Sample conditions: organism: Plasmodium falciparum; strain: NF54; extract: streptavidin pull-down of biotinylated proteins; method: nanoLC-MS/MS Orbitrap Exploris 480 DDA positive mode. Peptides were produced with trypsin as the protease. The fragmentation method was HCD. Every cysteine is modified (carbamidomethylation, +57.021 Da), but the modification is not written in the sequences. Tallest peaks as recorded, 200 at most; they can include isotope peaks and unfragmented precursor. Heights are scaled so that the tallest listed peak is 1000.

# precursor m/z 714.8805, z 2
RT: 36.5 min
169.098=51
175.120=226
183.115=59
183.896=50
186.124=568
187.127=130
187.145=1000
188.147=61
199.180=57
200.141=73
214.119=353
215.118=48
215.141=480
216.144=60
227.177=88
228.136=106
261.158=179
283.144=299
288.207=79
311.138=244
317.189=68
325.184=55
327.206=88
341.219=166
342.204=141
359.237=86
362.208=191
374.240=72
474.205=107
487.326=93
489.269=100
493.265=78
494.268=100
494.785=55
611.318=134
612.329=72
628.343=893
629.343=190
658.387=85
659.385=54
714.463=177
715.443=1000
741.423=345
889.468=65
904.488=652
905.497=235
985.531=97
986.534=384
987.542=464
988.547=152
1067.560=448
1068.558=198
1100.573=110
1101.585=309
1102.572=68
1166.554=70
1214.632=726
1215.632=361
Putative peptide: TIFYYIPLNER - confident, 99%
Mods: none
Chemical formula: C69H101N15O18
Theoretical neutral mass: 1427.7449 Da
Error: +1.1 ppm
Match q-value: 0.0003
Order not shown by the fragments: T1-I2, P7-E10
Identified fragments: 187.145 is a2+ | 628.343 is y5+ | 1214.632 is y9+ | 904.488 is y7+ | 215.141 is b2+ | 1067.560 is y8+ | 1215.632 is y9+ M+1 | 741.423 is y6+ | 283.144 is FY-CO internal | 311.138 is FY internal | 905.497 is y7+ M+1 | 175.120 is y1+ | 1068.558 is y8+ M+1 | 362.208 is b3+ | 629.343 is y5+ M+1 | 611.318 is y5-NH3+ | 474.205 is FYY internal | 228.136 is LN internal | 200.141 is LN-CO internal | 188.147 is a2+ M+1 | 216.144 is b2+ M+1